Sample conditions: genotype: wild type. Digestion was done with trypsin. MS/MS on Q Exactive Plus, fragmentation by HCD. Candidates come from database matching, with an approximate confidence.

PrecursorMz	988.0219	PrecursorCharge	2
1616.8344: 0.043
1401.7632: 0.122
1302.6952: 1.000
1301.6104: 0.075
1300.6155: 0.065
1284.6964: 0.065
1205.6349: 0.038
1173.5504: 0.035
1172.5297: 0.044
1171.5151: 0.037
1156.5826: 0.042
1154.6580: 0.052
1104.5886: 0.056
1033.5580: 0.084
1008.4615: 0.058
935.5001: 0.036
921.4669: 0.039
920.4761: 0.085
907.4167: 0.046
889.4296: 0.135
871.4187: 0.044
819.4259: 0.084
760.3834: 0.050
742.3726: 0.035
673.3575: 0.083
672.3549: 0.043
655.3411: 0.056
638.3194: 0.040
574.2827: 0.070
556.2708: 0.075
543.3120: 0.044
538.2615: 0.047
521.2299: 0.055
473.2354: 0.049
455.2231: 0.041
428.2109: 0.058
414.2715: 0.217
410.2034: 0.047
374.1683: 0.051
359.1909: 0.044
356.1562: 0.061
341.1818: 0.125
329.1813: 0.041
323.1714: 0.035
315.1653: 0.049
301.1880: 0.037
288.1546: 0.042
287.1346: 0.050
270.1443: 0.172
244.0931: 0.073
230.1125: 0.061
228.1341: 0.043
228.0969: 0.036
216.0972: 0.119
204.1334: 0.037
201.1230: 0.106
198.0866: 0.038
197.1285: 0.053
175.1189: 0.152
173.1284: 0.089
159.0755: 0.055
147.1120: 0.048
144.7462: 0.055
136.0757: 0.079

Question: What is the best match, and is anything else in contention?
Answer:
  SLSASQVPTALTFEEPVAK	99%

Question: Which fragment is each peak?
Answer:
- y12, 1302.6952
- y4, 414.2715
- b3-H2O, 270.1443
- b4-H2O, 341.1818
- y13, 1401.7632
- internal-SQ, 216.0972
- b2, 201.1230
- a2, 173.1284
- y8, 920.4761
- y7, 819.4259
- y9, 1033.5580
- b7, 673.3575
- b6-H2O, 556.2708
- b6, 574.2827
- y12-H2O, 1284.6964
- b5-H2O, 428.2109
- b7-H2O, 655.3411
- y10, 1104.5886
- internal-SA, 159.0755
- internal-VP, 197.1285
- internal-SASQ, 374.1683
- internal-ASQ, 287.1346
- internal-SQV, 315.1653
- y1, 147.1120
- y5, 543.3120
- b4, 359.1909
- y15, 1616.8344
- internal-QV, 228.1341
- y6, 672.3549
- b3, 288.1546
- internal-SQ-H2O, 198.0866
- y11, 1205.6349
- y18-H2O(2+), 935.5001